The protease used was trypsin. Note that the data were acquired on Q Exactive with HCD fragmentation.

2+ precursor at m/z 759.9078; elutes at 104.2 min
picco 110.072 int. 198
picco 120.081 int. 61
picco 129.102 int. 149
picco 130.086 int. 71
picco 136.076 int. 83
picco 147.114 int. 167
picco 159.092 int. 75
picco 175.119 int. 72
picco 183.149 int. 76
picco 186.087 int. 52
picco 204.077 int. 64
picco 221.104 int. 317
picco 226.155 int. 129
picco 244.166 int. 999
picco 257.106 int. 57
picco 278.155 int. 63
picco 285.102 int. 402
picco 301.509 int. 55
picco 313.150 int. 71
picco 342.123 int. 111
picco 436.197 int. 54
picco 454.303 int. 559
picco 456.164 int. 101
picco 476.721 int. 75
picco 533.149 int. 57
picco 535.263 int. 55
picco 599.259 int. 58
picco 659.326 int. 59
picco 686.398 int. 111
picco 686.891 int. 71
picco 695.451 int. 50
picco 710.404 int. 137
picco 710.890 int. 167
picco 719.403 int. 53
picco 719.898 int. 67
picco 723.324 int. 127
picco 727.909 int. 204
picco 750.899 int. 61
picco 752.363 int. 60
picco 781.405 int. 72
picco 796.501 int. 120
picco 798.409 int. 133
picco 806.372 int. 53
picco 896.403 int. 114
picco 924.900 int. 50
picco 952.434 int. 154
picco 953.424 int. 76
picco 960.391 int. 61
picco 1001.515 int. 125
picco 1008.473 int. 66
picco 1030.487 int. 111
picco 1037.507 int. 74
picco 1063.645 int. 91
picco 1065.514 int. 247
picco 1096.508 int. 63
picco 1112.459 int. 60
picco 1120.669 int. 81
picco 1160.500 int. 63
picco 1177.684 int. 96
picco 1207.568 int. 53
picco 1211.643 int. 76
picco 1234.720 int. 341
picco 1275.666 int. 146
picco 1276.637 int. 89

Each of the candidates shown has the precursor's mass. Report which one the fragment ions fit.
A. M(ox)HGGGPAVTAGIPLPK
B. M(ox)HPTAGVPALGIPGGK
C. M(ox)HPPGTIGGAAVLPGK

A, i.e. M(ox)HGGGPAVTAGIPLPK. Counting the matched b and y ions gives 18 for A, 4 for B and 4 for C.

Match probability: 99%
Peak identities: 110.072 is immonium H, 129.102 is y1-18, 130.086 is y1-17, 147.114 is y1, 221.104 is b2-64, 226.155 is y2-18, 244.166 is y2, 257.106 is a2, 285.102 is b2, 342.123 is b3, 454.303 is y4, 456.164 is b5, 476.721 is b11^2, 659.326 is b8-64, 686.398 is y15^2, 695.451 is y7, 723.324 is b8, 727.909 is parent-64^2, 750.899 is parent-18^2, 796.501 is y8, 806.372 is b9-18, 952.434 is b11, 1001.515 is b12-64, 1063.645 is y11, 1065.514 is b12, 1120.669 is y12, 1177.684 is y13, 1234.720 is y14, 1275.666 is b14